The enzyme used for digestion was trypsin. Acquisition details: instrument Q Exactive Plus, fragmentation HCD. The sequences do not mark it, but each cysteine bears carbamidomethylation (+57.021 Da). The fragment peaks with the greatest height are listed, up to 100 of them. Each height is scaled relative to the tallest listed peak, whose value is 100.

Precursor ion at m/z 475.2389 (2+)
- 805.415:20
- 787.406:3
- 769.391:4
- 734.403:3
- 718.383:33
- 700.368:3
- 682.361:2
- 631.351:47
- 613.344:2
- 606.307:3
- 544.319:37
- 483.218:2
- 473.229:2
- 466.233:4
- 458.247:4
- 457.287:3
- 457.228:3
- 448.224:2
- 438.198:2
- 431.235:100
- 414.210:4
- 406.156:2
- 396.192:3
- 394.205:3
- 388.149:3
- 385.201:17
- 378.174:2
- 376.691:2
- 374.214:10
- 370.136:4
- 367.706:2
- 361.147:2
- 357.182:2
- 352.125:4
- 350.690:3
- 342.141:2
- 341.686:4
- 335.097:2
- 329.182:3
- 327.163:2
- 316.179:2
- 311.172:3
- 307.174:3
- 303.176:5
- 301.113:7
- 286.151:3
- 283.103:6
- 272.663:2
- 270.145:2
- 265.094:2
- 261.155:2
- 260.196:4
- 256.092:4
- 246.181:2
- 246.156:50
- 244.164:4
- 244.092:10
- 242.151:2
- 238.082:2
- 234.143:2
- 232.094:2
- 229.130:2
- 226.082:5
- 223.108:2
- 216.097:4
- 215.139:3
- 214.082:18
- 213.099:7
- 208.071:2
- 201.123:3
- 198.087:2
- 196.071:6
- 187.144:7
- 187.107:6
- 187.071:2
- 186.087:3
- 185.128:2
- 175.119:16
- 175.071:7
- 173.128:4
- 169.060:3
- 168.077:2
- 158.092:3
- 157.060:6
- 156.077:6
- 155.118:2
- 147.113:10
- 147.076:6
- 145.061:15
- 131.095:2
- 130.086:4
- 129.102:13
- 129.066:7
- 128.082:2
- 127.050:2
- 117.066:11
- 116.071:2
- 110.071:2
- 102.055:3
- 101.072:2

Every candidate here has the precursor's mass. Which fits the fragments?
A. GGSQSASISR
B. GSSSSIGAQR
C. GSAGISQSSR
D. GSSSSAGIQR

GSSSSIGAQR, listed as B. Looking at matched b and y ions, we get 1 for A, 13 for B, 5 for C and 11 for D.

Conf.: secure, 99%
Explained peaks: 431.235 is y4 | 631.351 is y6 | 544.319 is y5 | 718.383 is y7 | 805.415 is y8 | 214.082 is b3-H2O | 175.119 is y1 | 145.061 is b2 | 117.066 is a2 | 374.214 is y3 | 175.071 is internal-SS | 301.113 is b4-H2O | 129.066 is internal-GA | 157.060 is internal-SS-H2O | 147.076 is internal-SS-CO | 303.176 is y2 | 173.128 is internal-SI-CO | 414.210 is y4-NH3 | 466.233 is precursor-H2O^2 | 388.149 is b5-H2O | 201.123 is internal-SI | 286.151 is y2-NH3 | 307.174 is y6-H2O^2 | 329.182 is internal-SIGA | 700.368 is y7-H2O | 350.690 is y7-H2O^2 | 158.092 is y1-NH3 | 787.406 is y8-H2O | 394.205 is y8-H2O^2 | 613.344 is y6-H2O | 232.094 is b3 | 101.072 is imm. Q | 127.050 is b2-H2O | 272.663 is y5^2 | 316.179 is y6^2 | 406.156 is b5 | 242.151 is internal-IGA